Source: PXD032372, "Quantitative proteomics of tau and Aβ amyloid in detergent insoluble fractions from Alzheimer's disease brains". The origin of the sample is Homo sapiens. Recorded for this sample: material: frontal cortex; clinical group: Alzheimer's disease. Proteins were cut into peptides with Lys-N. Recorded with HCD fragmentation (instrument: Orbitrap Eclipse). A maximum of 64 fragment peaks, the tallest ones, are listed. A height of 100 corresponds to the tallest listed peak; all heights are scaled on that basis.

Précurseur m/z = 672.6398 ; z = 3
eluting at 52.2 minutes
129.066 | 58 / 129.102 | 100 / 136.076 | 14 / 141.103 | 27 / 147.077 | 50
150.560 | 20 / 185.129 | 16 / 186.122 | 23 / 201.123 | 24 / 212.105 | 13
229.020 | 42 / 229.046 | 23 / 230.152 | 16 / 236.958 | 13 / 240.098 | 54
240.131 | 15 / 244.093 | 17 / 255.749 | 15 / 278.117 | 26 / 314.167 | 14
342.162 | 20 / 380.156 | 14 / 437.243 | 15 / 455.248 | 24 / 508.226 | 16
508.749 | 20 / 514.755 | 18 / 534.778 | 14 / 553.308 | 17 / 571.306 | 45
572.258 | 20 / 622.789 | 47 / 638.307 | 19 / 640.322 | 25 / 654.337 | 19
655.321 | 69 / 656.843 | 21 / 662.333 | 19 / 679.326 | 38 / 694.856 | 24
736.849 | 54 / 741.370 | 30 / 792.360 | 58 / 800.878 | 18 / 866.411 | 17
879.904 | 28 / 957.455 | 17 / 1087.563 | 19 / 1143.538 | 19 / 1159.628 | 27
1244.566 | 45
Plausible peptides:
* EQGTQDITDASERGLHMQ, near certain
Mods: none
Monoisotopic mass: 2014.9014 Da
Error: -1.9 ppm
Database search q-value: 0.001
From protein: Neurocan core protein (NCAN, O14594)
Protein positions: 23-40
Taxon: Homo sapiens
Measured neutral mass: 2014.898 Da
Fragment annotation: 147.077 [y1], 278.117 [y2], 741.370 [y6], 957.455 [y8], 514.755 [y9 2+], 1143.538 [y10], 572.258 [y10 2+], 1244.566 [y11], 622.789 [y11 2+], 679.326 [y12 2+], 736.849 [y13 2+], 800.878 [y14 2+], 879.904 [y16 2+], 129.066 [y1-H2O], 240.098 [b2-H2O], 792.360 [b15-H2O 2+]